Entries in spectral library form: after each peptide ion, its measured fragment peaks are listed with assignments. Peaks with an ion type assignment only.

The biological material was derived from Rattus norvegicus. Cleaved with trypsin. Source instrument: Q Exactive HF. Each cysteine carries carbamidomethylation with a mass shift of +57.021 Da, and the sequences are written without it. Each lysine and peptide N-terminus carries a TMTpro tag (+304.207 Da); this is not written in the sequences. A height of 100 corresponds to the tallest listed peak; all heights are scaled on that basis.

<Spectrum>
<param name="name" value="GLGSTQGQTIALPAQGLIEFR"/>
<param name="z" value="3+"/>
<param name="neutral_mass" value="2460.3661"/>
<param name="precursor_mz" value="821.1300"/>
<mz>120.081 175.119 186.087 215.139 269.124 287.134 297.156 299.171 322.187 475.320 532.342 619.374 702.411 720.421 734.420 807.457 830.469 848.479 862.478 905.501 933.515 1013.541 1030.568 1033.561 1116.595 1134.607 1143.653 1214.690 1229.680 1318.730 1327.774 1428.822</mz>
<relInt>21 4 3 3 7 4 4 3 7 5 8 12 10 15 8 18 6 24 6 17 7 4 100 7 37 26 18 30 6 5 8 5</relInt>
<ann>"Imm-F" "y1" "int QG" "int TI" "int TQG-H2O" "int TQG" "int PAQ" "int QGL" "y2" "b2" "b3" "b4" "b5-H2O" "b5" "y6" "y15²⁺" "b6-H2O" "b6" "y7" "b7" "y8" "y9-NH3" "y9" "b8" "b9-H2O" "b9" "y10" "y11" "b10-H2O" "b11" "y12" "y13"</ann>
</Spectrum>
ID confidence: almost certain